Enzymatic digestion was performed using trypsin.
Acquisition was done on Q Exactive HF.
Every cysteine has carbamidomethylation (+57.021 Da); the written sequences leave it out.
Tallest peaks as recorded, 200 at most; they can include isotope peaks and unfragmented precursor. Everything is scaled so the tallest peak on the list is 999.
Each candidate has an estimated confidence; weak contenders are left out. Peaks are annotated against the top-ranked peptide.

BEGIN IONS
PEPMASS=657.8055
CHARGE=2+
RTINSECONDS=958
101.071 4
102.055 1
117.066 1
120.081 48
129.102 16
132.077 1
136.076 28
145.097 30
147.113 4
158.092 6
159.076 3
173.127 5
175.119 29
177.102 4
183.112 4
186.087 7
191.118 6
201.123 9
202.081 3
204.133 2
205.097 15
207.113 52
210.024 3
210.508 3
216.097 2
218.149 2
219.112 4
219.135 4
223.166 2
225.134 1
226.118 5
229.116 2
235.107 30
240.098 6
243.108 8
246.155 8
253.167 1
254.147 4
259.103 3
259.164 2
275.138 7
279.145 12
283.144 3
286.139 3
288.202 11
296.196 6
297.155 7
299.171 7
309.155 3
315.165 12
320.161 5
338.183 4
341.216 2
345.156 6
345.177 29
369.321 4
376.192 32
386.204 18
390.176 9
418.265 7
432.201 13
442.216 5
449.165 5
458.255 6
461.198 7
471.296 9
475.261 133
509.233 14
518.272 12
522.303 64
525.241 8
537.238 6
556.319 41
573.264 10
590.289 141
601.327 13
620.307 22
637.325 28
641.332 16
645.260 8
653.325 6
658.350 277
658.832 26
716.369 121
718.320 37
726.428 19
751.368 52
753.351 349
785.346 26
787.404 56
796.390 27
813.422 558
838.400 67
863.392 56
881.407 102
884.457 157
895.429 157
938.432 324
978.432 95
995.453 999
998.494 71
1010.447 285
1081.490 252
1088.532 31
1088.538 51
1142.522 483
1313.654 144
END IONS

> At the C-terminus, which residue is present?
Arginine, symbol R.

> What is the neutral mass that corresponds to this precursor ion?
1313.596 Da = 2 × (m/z − 1.00728).

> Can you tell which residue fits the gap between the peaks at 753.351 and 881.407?
The residue matching the gap of 128.056 is glutamine (Q), residue mass 128.059.

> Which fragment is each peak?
[(175.119, "y1+ +R"), (376.192, "y3+ +NS"), (475.261, "y4+ +V"), (590.289, "y5+ +D"), (753.351, "y6+ +Y"), (881.407, "y7+ +Q"), (938.432, "y8+ +G"), (995.453, "y9+ +G"), (1142.522, "y10+ +F"), (320.161, "b3+ +TAF"), (158.092, "y1-NH3+"), (573.264, "y5-NH3+"), (863.392, "y7-H2O+"), (432.201, "y7-H2O++"), (978.432, "y9-NH3+"), (145.097, "a2+"), (177.102, "int. FG-CO"), (186.087, "int. GQ"), (191.118, "int. AF-CO"), (202.081, "int. NS"), (205.097, "int. FG"), (219.112, "int. AF"), (243.108, "int. GGQ"), (390.176, "int. FGGQ"), (101.071, "imm. Q"), (120.081, "imm. F"), (136.076, "imm. Y")]

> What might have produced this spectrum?
TAFGGQYDVNSR (0.99)
Probably co-isolated: ISLNAPPTGASQR, 2+, precursor 656.36. Ions: b2+ 201.123, y7+ 716.369, y8+ 813.422, y9+ 884.457, y10+ 998.494